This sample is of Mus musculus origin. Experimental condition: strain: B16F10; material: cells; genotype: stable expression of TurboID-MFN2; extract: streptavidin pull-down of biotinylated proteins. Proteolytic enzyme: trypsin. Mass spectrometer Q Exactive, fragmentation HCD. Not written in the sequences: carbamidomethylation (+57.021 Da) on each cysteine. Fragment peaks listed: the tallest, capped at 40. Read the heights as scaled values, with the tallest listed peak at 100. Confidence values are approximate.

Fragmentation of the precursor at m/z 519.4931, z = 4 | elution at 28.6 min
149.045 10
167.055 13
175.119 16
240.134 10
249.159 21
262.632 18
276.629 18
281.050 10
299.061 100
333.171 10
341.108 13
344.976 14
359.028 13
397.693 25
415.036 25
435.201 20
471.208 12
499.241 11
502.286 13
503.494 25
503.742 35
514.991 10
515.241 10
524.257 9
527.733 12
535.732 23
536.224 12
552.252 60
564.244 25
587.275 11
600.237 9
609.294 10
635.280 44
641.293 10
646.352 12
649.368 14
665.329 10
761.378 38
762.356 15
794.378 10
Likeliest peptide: EREHLEM(ox)ELEKAEMER (99%)
PTMs: oxidation on M7
Formula: C84H139N25O32S2
Bonds covered: 9 of 15
Marked peaks: 175.119 -> y1, 276.629 -> b4++, 333.171 -> b5++, 397.693 -> b6++, 435.201 -> y3, 471.208 -> b7++, 503.494 -> p-CH4SO++++, 503.742 -> p-CH4SO++++ M+1, 514.991 -> p-H2O++++, 515.241 -> p-NH3++++, 524.257 -> a4, 535.732 -> b8++, 552.252 -> b4, 564.244 -> y4, 609.294 -> y10-CH4SO++, 635.280 -> y5, 641.293 -> y10++, 665.329 -> b5, 762.356 -> y12++, 794.378 -> b6